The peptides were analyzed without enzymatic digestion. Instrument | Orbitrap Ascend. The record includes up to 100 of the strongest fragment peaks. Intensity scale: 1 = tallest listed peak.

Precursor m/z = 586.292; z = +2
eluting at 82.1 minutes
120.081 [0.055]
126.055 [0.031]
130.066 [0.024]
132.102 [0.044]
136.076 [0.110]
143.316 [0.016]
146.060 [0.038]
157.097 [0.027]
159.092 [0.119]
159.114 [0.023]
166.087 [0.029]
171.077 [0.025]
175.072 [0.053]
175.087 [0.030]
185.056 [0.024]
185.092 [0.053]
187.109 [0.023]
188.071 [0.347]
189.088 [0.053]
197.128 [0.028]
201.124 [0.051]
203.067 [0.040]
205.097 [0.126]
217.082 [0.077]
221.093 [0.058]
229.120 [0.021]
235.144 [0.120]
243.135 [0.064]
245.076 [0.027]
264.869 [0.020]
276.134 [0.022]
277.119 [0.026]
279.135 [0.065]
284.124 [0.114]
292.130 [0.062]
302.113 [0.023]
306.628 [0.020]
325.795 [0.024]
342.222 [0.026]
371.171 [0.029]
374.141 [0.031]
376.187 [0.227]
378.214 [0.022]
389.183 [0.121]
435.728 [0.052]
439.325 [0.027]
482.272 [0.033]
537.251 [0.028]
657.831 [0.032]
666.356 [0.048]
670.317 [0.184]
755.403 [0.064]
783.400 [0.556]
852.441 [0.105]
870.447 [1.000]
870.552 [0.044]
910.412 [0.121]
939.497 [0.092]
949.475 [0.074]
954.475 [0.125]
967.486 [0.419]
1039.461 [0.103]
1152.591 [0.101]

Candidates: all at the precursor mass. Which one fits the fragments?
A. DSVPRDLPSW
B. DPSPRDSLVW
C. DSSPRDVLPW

Which one? A, DSVPRDLPSW. How many b and y ions does each candidate match? 9 for A, 2 for B and 4 for C.

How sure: firm, 99%
Matched peaks:
  157.10 internal-PS-28
  159.09 imm W
  159.11 internal-SV-28
  175.07 a2
  185.06 b2-18
  185.09 internal-PS
  187.11 internal-SV
  197.13 internal-VP
  201.12 internal-DL-28
  203.07 b2
  205.10 y1
  229.12 internal-DL
  284.12 b3-18
  292.13 y2
  371.17 y3-18
  389.18 y3
  435.73 y7^2
  482.27 internal-PRDL
  666.36 internal-PRDLPS
  670.32 b6
  755.40 a7
  783.40 b7
  852.44 y7-18
  870.45 y7
  939.50 a9
  949.48 b9-18
  967.49 b9